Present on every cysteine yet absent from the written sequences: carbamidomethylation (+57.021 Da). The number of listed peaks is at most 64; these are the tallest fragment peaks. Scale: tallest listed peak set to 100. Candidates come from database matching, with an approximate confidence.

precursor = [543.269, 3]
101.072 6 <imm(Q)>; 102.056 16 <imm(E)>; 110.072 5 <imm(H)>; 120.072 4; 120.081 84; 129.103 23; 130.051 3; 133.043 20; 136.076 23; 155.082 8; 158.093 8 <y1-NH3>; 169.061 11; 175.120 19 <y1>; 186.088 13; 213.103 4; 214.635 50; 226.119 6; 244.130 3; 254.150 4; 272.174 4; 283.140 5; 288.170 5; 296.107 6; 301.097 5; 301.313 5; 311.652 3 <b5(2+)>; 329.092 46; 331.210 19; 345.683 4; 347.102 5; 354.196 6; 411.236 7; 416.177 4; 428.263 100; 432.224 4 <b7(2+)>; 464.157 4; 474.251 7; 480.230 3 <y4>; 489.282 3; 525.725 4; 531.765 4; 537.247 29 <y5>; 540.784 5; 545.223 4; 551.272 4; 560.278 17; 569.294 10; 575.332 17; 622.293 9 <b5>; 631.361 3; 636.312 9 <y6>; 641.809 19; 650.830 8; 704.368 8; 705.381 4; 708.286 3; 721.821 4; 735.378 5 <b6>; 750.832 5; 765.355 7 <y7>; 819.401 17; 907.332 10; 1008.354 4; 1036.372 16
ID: LQHNEIQEVGSSMR
Confidence: 0.90
Close rivals: none
Chemical formula: C66H110N22O24S; Theoretical neutral mass: 1626.7784 Da; Cleavages seen: 7 of 13; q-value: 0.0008; Observed mass: 1626.785 Da

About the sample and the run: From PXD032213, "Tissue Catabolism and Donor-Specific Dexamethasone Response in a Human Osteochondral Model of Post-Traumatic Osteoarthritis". Species sampled: Homo sapiens. Sample details: material: articular cartilage; clinical group: normal (Collins grade 0-1); treatment: no treatment; time: 21 days culture; medium: low-glucose phenol red-free DMEM. The digesting enzyme was trypsin. These are HCD spectra acquired on Q Exactive HF-X.